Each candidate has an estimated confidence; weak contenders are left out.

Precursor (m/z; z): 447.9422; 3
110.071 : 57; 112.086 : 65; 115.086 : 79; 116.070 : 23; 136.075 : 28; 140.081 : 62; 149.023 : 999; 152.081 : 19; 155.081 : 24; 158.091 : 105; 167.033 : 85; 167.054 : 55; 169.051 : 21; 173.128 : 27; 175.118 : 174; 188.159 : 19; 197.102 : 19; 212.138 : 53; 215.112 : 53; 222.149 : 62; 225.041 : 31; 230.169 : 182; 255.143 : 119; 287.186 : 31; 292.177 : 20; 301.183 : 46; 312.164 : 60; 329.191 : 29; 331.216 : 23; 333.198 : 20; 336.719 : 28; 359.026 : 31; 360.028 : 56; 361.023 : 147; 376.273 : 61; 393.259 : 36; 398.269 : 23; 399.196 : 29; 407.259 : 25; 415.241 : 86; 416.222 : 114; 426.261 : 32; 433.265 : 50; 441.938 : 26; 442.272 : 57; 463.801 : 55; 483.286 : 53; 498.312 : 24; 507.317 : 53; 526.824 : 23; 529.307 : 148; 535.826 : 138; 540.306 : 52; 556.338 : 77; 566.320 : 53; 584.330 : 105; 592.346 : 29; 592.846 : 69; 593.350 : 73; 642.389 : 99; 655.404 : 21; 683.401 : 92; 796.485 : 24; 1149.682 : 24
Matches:
1. [TMT6plex]-GRGTVLLSGPR, high, 99%
Mods: a TMT 6/10/11-plex tag on the N-terminus | Calculated monoisotopic mass: 1340.8091 Da | Mass error: -3.2 ppm | Intensity explained: 43% | Bond coverage: 9 of 10 | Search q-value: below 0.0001 | Stretches of unproven order: G3-T4
Ions assigned:
ion	m/z
imm R-NH3	112.086
y1-NH3	158.091
y1	175.118
b2++	222.149
cleaved tag	230.169
y2-NH3	255.143
b1	287.186
b4-H2O++	292.177
b4++	301.183
y3-NH3	312.164
y3	329.191
y4-NH3	399.196
b6++	407.259
y4	416.222
b2-NH3	426.261
parent-H2O+++	441.938
b7++	463.801
b3-NH3	483.286
b8-H2O++	498.312
b8++	507.317
b9-H2O++	526.824
y5	529.307
b9++	535.826
b4-NH3	584.330
y6	642.389
b5-NH3	683.401
b6-NH3	796.485
b10-H2O	1149.682

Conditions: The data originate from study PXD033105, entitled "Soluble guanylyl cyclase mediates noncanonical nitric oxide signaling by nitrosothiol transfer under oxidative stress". The study covers Mus musculus and Rattus norvegicus. Proteolytic enzyme: trypsin. Spectrometer: Q Exactive HF.